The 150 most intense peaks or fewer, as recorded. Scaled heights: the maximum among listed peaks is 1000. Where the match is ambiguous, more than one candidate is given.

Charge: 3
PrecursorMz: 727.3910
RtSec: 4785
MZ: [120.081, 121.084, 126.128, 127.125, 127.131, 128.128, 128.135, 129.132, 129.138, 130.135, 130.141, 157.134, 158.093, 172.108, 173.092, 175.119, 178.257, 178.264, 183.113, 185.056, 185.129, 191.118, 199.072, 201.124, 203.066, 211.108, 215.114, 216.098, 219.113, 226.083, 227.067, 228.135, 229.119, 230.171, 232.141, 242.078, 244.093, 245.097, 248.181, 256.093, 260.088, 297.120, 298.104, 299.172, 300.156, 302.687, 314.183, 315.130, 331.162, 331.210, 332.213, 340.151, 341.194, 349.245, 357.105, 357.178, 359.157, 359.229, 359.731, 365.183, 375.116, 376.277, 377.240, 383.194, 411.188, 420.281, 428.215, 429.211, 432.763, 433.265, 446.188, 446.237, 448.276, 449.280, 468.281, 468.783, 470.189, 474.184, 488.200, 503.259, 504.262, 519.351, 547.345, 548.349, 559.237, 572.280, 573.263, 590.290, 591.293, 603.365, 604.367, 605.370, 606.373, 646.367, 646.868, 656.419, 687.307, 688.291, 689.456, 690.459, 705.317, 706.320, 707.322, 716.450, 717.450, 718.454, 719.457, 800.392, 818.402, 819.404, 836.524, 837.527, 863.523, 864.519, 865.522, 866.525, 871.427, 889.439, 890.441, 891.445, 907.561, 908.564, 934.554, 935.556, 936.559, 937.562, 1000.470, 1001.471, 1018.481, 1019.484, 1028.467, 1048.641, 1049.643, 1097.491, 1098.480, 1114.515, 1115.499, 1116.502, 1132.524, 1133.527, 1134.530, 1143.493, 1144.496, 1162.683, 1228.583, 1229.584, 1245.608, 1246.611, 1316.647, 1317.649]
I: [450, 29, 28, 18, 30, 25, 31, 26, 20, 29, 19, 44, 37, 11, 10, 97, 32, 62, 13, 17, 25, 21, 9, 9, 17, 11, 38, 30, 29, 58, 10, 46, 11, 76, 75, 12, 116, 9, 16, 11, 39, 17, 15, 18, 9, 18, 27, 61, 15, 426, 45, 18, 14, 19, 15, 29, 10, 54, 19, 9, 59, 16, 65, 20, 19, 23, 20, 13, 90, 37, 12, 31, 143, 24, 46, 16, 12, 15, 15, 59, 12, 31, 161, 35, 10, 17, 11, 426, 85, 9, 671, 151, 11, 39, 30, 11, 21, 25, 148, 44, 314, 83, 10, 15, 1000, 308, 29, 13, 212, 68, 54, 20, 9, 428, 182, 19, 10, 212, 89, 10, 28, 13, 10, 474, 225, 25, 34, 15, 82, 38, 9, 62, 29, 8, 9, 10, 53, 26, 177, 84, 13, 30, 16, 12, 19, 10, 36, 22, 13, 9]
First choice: (tmt)-FAVGIFAINEAIDSGDVGR (secure, 99%)
Mods: a TMT 6/10/11-plex tag on the N-terminus
Monoisotopic mass: 2179.1476 Da
Explained intensity: 91%
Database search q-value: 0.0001
Neutral mass: 2179.151 Da
Residues whose order the peaks leave open: none
Ion assignments: 120.08 imm. F, 121.08 imm. F M+1, 126.13 reporter, 127.13 reporter, 127.13 reporter, 128.13 reporter, 128.14 reporter, 129.13 reporter, 129.14 reporter, 130.14 reporter, 130.14 reporter, 157.13 AI-CO internal, 158.09 y1-NH3, 175.12 y1, 185.06 DS-H2O internal, 185.13 AI internal, 191.12 FA-CO internal, 201.12 ID-CO internal, 203.07 DS internal, 215.11 y2-NH3, 216.10 NE-CO internal, 219.11 FA internal, 226.08 NE-H2O internal, 228.14 IN internal, 229.12 ID internal, 230.17 cleaved tag, 232.14 y2, 242.08 DSG-H2O internal, 244.09 NE internal, 245.10 NE internal M+1, 260.09 DSG internal, 297.12 NEA-H2O internal, 299.17 AIN internal, 300.16 AID internal, 314.18 y3-NH3, 315.13 NEA internal, 331.21 y3, 332.21 y3 M+1, 349.25 a1, 357.18 INE internal, 359.16 SGDV internal, 375.12 DSGD internal, 377.24 b1, 420.28 a2, 428.22 AINE internal, 429.21 y4-NH3, 446.24 y4, 448.28 b2, 449.28 b2 M+1, 503.26 y5, 504.26 y5 M+1, 519.35 a3, 547.35 b3, 548.35 b3 M+1, 572.28 y6-H2O, 573.26 y6-NH3, 590.29 y6, 591.29 y6 M+1, 604.37 b4, 605.37 b4 M+1, 606.37 b4 M+2, 687.31 y7-H2O, 688.29 y7-NH3, 689.46 a5, 690.46 a5 M+1, 705.32 y7, 706.32 y7 M+1, 707.32 y7 M+2, 717.45 b5, 718.45 b5 M+1, 719.46 b5 M+2, 800.39 y8-H2O, 818.40 y8, 819.40 y8 M+1, 836.52 a6, 837.53 a6 M+1, 864.52 b6, 865.52 b6 M+1, 866.53 b6 M+2, 871.43 y9-H2O, 889.44 y9, 890.44 y9 M+1, 891.45 y9 M+2, 907.56 a7, 908.56 a7 M+1, 935.56 b7, 936.56 b7 M+1, 937.56 b7 M+2, 1000.47 y10-H2O, 1001.47 y10-H2O M+1, 1018.48 y10, 1019.48 y10 M+1, 1048.64 b8, 1049.64 b8 M+1, 1114.52 y11-H2O, 1115.50 y11-NH3, 1116.50 y11-NH3 M+1, 1132.52 y11, 1133.53 y11 M+1, 1134.53 y11 M+2, 1162.68 b9, 1228.58 y12-NH3, 1229.58 y12-NH3 M+1, 1245.61 y12, 1246.61 y12 M+1, 1316.65 y13, 1317.65 y13 M+1

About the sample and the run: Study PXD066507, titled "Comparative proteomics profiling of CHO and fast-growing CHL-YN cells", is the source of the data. The analysed material came from Cricetulus griseus. For digestion, trypsin was used. Fragment spectra were generated by HCD and measured on Orbitrap Fusion Lumos.